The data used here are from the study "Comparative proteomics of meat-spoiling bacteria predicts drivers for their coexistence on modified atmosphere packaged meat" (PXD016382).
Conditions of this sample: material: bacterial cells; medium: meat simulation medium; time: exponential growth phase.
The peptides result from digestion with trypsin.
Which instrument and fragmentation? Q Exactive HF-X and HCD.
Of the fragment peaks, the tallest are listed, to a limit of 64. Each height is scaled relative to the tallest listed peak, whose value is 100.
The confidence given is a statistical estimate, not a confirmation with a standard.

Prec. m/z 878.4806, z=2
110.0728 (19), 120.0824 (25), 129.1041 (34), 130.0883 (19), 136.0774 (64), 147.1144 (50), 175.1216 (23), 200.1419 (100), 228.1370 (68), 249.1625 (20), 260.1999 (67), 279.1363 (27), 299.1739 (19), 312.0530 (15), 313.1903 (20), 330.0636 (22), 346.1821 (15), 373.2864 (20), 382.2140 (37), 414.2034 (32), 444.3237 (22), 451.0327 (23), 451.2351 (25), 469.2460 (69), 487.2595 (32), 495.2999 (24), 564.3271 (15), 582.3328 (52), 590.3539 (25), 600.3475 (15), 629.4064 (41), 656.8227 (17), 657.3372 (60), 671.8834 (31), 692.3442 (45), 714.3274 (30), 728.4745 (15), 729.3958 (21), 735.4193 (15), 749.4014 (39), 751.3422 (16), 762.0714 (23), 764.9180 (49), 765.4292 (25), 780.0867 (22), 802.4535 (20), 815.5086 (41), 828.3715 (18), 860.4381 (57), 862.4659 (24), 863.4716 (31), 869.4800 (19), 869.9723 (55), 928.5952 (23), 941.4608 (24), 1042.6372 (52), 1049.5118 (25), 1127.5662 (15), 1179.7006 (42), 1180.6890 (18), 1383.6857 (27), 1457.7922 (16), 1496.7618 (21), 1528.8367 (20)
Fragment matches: 147.1144 [y(1)]; 260.1999 [y(2)]; 373.2864 [y(3)]; 444.3237 [y(4)]; 629.4064 [y(6)]; 728.4745 [y(7)]; 815.5086 [y(8)]; 928.5952 [y(9)]; 1042.6372 [y(10)]; 1179.7006 [y(11)]; 590.3539 [y(11)(2+)]; 671.8834 [y(12)(2+)]; 1457.7922 [y(13)]; 729.3958 [y(13)(2+)]; 1528.8367 [y(14)]; 764.9180 [y(14)(2+)]; 228.1370 [b(2)]; 299.1739 [b(3)]; 414.2034 [b(4)]; 714.3274 [b(6)]; 828.3715 [b(7)]; 941.4608 [b(8)]; 1127.5662 [b(10)]; 656.8227 [b(12)(2+)]; 1383.6857 [b(13)]; 692.3442 [b(13)(2+)]; 1496.7618 [b(14)]; 129.1041 [y(1)-H2O]; 130.0883 [y(1)-NH3]; 200.1419 [a(2)]; 869.4800 [precursor-H2O(2+)]; 869.9723 [precursor-NH3(2+)]; 313.1903 [internal-QAI]; 110.0728 [imm. H]; 136.0774 [imm. Y]
Suggested sequence: NIADYHNLSVGQAILK
How sure: 0.99
Formula: C78H126N22O24
Calculated mass: 1754.9315 Da
Explained intensity: 59%
Backbone bonds with an ion: 13 of 15
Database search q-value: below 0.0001
Precursor neutral mass: 1754.947 Da
Stretches of unproven order: N1-I2, G11-Q12